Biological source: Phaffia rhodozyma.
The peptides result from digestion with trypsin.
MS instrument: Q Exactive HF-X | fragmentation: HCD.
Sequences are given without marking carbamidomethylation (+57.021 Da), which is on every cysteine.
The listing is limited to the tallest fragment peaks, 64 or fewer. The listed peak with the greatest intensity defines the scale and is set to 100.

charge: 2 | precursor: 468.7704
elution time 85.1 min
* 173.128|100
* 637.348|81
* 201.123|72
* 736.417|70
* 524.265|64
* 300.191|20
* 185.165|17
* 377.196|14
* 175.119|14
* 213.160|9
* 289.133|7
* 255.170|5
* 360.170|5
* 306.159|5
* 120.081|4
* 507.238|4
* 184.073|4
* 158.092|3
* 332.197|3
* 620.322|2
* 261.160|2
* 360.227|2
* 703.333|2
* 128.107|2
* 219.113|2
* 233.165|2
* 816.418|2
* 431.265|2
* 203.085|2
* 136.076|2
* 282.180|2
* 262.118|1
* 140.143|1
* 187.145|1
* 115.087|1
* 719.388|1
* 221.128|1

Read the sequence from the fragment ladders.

For the precursor at m/z 468.7704 in charge state 2+, the neutral mass is 935.526 Da.

y series, C-terminal end first, starting from the mass of water plus a proton (19.018):
y1 175.119: +156.101 = R
y2 306.159: +131.040 = M
y3 377.196: +71.037 = A
y4 524.265: +147.069 = F
y5 637.348: +113.083 = L/I
y6 736.417: +99.069 = V
What is left from the last y ion to MH+: 200.12 = a gap consistent with L/I + S, or T + V

b series | from N-terminus | start H+ (1.007):
b2 201.123: +200.116 = a gap consistent with L/I + S, or T + V
b3 300.191: +99.068 = V

That gives <gap 200.116>VLFAMR; these steps do not settle the rest. L = Leu or Ile.

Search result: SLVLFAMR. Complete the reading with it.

200.116 Da is SL, whose residues add up to 200.116.
The whole peptide comes to 935.526 Da, against 935.526 measured.

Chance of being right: 99%
Fragment annotation:
175.119 y1
306.159 y2
377.196 y3
524.265 y4
637.348 y5
736.417 y6
201.123 b2
300.191 b3
158.092 y1-NH3
289.133 y2-NH3
360.170 y3-NH3
507.238 y4-NH3
620.322 y5-NH3
719.388 y6-NH3
282.180 b3-H2O
173.128 a2
185.165 internal LV-CO
203.085 internal AM
213.160 internal LV
219.113 internal FA
233.165 internal LF-CO
261.160 internal LF
332.197 internal LFA
360.227 internal VLF
431.265 internal VLFA
120.081 Imm-F